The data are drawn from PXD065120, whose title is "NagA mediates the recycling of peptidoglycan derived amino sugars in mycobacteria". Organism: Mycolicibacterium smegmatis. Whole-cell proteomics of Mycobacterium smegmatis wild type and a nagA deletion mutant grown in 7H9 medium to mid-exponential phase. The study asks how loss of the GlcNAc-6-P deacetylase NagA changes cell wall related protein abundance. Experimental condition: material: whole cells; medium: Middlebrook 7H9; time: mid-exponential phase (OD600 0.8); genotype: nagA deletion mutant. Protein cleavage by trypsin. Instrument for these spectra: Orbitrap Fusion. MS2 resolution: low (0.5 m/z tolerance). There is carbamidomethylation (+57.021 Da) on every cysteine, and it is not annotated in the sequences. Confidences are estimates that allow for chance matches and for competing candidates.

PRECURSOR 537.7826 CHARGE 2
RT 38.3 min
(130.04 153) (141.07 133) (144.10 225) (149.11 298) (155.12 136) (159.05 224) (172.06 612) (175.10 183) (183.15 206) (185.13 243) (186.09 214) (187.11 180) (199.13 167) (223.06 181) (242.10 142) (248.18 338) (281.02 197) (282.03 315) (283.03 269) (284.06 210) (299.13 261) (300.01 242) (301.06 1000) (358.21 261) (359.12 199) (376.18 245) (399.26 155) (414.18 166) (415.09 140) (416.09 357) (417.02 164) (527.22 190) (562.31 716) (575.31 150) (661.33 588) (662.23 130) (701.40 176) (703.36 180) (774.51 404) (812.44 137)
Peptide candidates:
- NGEIVWQTK | 0.99
Molecular formula: C48H75N13O15
Calculated mass: 1073.5506 Da
Mass error: +0.1 ppm
Explained intensity: 53%
Bond coverage: 6 of 8
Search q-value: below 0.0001
Neutral mass: 1073.551 Da
Fragment assignments:
ion	m/z
y2	248.18
y3	376.18
y4	562.31
y4²⁺	282.03
y5	661.33
y6	774.51
b2	172.06
b3	301.06
b4	414.18
y1-NH3	130.04
y3-H2O	358.21
b2-NH3	155.12
a2	144.10
immonium W	159.05
y5 isotope	662.23